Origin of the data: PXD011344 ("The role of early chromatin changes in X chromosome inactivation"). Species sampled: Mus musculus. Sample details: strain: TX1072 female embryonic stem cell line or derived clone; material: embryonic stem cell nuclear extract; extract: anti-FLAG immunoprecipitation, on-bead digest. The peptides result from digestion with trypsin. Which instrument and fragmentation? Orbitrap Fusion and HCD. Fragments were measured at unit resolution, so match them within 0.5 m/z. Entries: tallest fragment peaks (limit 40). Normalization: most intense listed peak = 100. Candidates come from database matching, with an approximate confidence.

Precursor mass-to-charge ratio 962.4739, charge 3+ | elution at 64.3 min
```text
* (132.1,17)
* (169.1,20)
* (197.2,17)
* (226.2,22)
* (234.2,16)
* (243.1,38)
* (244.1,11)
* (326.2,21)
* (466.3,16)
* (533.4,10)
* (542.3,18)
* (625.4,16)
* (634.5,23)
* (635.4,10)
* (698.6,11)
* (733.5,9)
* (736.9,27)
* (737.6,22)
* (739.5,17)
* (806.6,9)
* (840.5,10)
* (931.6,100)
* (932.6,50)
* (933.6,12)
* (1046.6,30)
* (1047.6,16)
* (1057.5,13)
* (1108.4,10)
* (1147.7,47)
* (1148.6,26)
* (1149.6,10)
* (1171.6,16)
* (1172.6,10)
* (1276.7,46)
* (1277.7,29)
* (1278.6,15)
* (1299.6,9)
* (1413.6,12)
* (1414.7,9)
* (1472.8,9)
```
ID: NQPTLANTSENENPVETDPTVTSLVSK - 0.99
Monoisotopic mass: 2884.3938 Da | Precursor error: +2.1 ppm | Intensity explained: 73% | Cleavages seen: 14 of 26 | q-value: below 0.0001 | Observed mass: 2884.400 Da
Peaks accounted for:
```text
* (132.1,17) = ?
* (169.1,20) = ?
* (197.2,17) = ?
* (226.2,22) = b2-17
* (234.2,16) = y2
* (243.1,38) = b2
* (244.1,11) = ?
* (326.2,21) = ?
* (466.3,16) = y9^2
* (533.4,10) = y5
* (542.3,18) = ?
* (625.4,16) = b6
* (634.5,23) = y6
* (635.4,10) = y6+i
* (698.6,11) = b13-18^2
* (733.5,9) = y7
* (736.9,27) = y14^2
* (737.6,22) = ?
* (739.5,17) = b7
* (806.6,9) = ?
* (840.5,10) = b8
* (931.6,100) = y9
* (932.6,50) = y9+i
* (933.6,12) = ?
* (1046.6,30) = y10
* (1047.6,16) = y10+i
* (1057.5,13) = ?
* (1108.4,10) = ?
* (1147.7,47) = y11
* (1148.6,26) = y11+i
* (1149.6,10) = ?
* (1171.6,16) = ?
* (1172.6,10) = ?
* (1276.7,46) = y12
* (1277.7,29) = y12+i
* (1278.6,15) = ?
* (1299.6,9) = b12
* (1413.6,12) = b13
* (1414.7,9) = b13+i
* (1472.8,9) = y14
```